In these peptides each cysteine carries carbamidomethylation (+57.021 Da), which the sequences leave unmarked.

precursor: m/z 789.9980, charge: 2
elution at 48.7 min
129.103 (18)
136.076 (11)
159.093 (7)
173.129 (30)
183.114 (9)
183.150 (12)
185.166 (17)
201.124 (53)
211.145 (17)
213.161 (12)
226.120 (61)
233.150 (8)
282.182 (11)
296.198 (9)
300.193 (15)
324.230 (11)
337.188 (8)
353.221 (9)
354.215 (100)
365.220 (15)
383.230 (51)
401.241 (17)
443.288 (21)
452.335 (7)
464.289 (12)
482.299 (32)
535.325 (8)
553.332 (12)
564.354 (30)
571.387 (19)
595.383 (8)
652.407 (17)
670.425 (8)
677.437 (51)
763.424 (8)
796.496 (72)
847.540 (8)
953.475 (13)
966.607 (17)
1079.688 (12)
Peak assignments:
a2	173.129
b2-H2O	183.114
int. IP-CO	183.150
int. LV-CO	185.166
b2	201.124
int. IP	211.145
int. LV	213.161
int. PQ	226.120
y2	233.150
b3-H2O	282.182
b3	300.193
int. PII	324.230
int. PQK	354.215
b4-H2O	383.230
b4	401.241
y4	443.288
b5-H2O	482.299
int. PQKPI	564.354
y5	571.387
b6-H2O	595.383
b7-H2O	652.407
int. PQKPII	677.437
y7	796.496
y9	966.607
y10	1079.688
Shortlist:
* SLVTVLGIPQKPIIT [firm, 99%]
Modifications: none
Calculated monoisotopic mass: 1577.9756 Da
Precursor mass error: +3.7 ppm
Bonds covered: 9 of 14
Protein: Cell adhesion molecule 3 (CADM3, Q8N126)
Protein positions: 122-136
Protein's organism: Homo sapiens
Measured neutral mass: 1577.981 Da
Peptide ends: one end was not made by the enzyme

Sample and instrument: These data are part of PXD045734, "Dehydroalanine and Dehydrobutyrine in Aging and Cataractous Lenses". Species sampled: Homo sapiens. Experimental condition: material: lens fiber cells; extract: urea-insoluble fraction; lens region: inner nucleus. Digestion: trypsin. Fragmentation: HCD; instrument: Q Exactive.